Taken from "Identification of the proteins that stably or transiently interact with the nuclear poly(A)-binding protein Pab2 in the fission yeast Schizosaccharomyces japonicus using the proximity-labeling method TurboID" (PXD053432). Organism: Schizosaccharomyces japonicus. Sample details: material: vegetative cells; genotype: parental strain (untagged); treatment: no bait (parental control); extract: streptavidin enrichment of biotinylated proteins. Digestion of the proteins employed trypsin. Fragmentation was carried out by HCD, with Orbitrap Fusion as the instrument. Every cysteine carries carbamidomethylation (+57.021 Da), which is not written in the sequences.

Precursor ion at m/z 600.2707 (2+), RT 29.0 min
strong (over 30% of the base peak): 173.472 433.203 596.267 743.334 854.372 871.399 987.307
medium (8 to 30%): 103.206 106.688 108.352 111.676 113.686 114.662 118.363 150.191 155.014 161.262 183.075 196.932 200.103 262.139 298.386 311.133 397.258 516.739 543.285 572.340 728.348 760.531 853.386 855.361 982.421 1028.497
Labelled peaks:
262.139	y2
433.203	y4
596.267	y5
743.334	y6
871.399	y7
853.386	y7-18
854.372	y7-17
982.421	y8-17
183.075	b2-18
311.133	b3-18
200.103	internal AQ
Leading candidate: [+42.0106]-SAQQFYGNDK
Probability: 99%
Modified residues: acetylation on the N-terminus
Molecular formula: C52H74N14O19
Theoretical neutral mass: 1198.5255 Da
Error: +1.1 ppm
Explained intensity: 49%
Bonds covered: 5 of 9
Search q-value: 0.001
Protein match: Cysteine-rich transmembrane domain-containing protein (uvi15, B6K267)
Position in protein: 2-11
Stretches of unproven order: S1-Q3, G7-N8, D9-K10